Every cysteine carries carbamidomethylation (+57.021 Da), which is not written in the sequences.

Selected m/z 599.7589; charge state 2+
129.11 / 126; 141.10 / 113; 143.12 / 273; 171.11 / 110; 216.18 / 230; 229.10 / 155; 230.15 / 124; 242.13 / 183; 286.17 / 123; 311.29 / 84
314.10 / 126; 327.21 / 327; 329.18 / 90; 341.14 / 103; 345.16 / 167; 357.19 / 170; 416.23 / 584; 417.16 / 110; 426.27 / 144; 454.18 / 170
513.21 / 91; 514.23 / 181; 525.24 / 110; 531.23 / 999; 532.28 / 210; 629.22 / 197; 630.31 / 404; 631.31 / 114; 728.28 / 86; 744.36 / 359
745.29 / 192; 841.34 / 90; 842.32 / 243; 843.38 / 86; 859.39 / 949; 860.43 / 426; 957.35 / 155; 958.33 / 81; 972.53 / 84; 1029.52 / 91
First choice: AGLDNVDAES[Phospho]K [99%]
Modified residues: phosphorylation on S10; Elemental formula: C45H76N13O23P; Mass error: +9.8 ppm; Bond coverage: 7 of 10; Source protein: Eukaryotic translation initiation factor 2 subunit beta (SUI3, P09064); Protein positions: 103-113; Species: Saccharomyces cerevisiae; Observed mass: 1197.503 Da
Fragment matches:
314.10 y2
514.23 y4
629.22 y5
728.28 y6
842.32 y7
957.35 y8
129.11 b2
242.13 b3
357.19 b4
216.18 y2-H3PO4
345.16 y3-H3PO4
416.23 y4-H3PO4
531.23 y5-H3PO4
630.31 y6-H3PO4
744.36 y7-H3PO4
859.39 y8-H3PO4
972.53 y9-H3PO4
1029.52 y10-H3PO4
454.18 b5-NH3
329.18 a4
417.16 y4-H3PO4 isotope
532.28 y5-H3PO4 isotope
631.31 y6-H3PO4 isotope
745.29 y7-H3PO4 isotope
843.38 y7 isotope
860.43 y8-H3PO4 isotope
958.33 y8 isotope

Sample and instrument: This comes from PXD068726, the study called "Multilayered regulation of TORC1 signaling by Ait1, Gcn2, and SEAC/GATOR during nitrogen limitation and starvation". Source organism: Saccharomyces cerevisiae. Proteins were proteolysed with trypsin. Instrument = Orbitrap Fusion Lumos. Fragment m/z values are accurate only to about 0.5.